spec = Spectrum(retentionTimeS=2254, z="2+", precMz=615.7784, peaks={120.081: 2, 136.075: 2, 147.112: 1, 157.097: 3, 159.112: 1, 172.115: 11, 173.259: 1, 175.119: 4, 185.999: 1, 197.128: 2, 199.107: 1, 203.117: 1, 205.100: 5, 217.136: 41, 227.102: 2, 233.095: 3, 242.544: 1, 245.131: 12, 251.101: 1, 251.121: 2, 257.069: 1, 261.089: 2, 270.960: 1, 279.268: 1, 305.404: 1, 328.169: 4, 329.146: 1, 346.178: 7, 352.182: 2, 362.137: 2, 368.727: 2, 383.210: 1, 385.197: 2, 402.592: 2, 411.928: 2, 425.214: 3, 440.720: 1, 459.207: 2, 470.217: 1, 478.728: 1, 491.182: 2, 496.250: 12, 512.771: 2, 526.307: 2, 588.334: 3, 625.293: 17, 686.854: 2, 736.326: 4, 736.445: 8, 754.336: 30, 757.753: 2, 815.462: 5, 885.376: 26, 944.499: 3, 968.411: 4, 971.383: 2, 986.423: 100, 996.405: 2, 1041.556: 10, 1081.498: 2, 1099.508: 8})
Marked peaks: y1 +R at 175.119, y3 +SY at 425.214, y4 +A at 496.250, y5 +E at 625.293, y6 +E at 754.336, y7 +M at 885.376, y8 +T at 986.423, y9 +I at 1099.508, b2 +MI at 245.131, b3 +T at 346.178, y6-H2O at 736.326, y8-H2O at 968.411, y9-H2O at 1081.498, b3-H2O at 328.169, b4-H2O at 459.207, a2 at 217.136, TM-CO internal at 205.100, TM internal at 233.095, SY internal at 251.101, ME internal at 261.089, TME internal at 362.137, TMEE internal at 491.182, imm Y at 136.075
Ranking:
  MITMEEASYR | 0.99
Precursor mass error: +0.2 ppm
Bond coverage: 8 of 9
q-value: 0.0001
From protein: Protein-arginine kinase (mcsB, P65205)
Measured neutral mass: 1229.542 Da
Residues whose order the peaks leave open: S8-Y9

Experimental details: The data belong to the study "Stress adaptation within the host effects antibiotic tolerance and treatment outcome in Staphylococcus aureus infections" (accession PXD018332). Origin (species): Staphylococcus aureus. Conditions of this sample: extract: insoluble protein fraction, trypsin digest. Cleavage enzyme: trypsin. Mass spectrometer: Q Exactive.